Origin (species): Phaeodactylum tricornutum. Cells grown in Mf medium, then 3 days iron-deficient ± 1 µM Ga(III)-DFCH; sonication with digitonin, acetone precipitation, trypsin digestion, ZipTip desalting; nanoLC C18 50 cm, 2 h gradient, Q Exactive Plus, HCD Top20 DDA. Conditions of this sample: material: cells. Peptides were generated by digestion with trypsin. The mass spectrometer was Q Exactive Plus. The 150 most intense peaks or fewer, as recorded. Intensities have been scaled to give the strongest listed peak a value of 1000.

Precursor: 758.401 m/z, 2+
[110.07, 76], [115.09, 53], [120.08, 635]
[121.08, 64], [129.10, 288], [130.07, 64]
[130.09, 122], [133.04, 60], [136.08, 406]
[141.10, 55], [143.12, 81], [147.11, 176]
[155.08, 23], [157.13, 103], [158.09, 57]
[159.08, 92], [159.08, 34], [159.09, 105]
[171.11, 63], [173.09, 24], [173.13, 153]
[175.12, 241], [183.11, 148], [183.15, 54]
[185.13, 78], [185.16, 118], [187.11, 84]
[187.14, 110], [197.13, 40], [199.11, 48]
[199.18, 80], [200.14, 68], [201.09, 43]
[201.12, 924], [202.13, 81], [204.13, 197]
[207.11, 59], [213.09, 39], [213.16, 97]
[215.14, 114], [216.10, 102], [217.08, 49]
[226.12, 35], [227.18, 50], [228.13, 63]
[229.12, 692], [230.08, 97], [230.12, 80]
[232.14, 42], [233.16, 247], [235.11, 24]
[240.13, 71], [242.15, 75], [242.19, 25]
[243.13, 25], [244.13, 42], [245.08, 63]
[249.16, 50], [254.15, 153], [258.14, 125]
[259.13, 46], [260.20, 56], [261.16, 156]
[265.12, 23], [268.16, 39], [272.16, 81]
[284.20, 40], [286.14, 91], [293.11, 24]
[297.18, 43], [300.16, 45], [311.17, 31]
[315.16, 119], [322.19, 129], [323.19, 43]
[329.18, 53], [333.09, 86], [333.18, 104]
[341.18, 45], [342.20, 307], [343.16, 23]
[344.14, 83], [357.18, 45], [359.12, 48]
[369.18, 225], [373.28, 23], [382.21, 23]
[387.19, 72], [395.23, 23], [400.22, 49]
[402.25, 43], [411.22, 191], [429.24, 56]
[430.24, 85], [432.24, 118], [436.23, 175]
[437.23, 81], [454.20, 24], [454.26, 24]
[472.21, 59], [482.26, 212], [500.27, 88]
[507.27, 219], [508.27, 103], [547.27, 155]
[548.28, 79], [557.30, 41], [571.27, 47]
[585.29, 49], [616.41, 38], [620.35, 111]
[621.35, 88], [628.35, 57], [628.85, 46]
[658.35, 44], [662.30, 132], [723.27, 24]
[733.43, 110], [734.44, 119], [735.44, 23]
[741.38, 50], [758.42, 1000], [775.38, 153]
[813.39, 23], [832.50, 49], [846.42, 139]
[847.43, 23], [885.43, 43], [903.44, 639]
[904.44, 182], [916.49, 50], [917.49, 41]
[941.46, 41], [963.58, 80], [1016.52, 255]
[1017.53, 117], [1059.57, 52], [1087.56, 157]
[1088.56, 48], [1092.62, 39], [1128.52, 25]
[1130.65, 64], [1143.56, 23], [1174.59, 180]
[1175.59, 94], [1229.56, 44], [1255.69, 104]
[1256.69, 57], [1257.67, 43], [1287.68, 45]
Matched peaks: [(201.12, "a2"), (229.12, "b2"), (903.44, "y8"), (342.20, "b3"), (129.10, "y1-H2O"), (1016.52, "y9"), (482.26, "b5-H2O"), (411.22, "b4-H2O"), (904.44, "y8 13C"), (1174.59, "y11"), (147.11, "y1"), (1087.56, "y10"), (547.27, "y4"), (775.38, "y6"), (254.15, "int LSA-H2O"), (846.42, "y7"), (662.30, "y5"), (130.09, "y1-NH3"), (315.16, "y2-H2O"), (432.24, "y3"), (1017.53, "y9 13C"), (333.18, "y2"), (500.27, "b5"), (344.14, "int LDD"), (202.13, "a2 13C"), (272.16, "int LSA"), (230.12, "b2 13C"), (548.28, "y4 13C"), (242.15, "int AIG"), (429.24, "b4"), (329.18, "int SAIG"), (1088.56, "y10 13C"), (357.18, "int GALD"), (1287.68, "y12"), (300.16, "int ALD"), (885.43, "y8-H2O"), (847.43, "y7 13C")]
Putative peptide: DILSAIGALDDVE(cam)K, medium, 75% / something unlisted, very low, 25%
Measured neutral mass: 1514.787 Da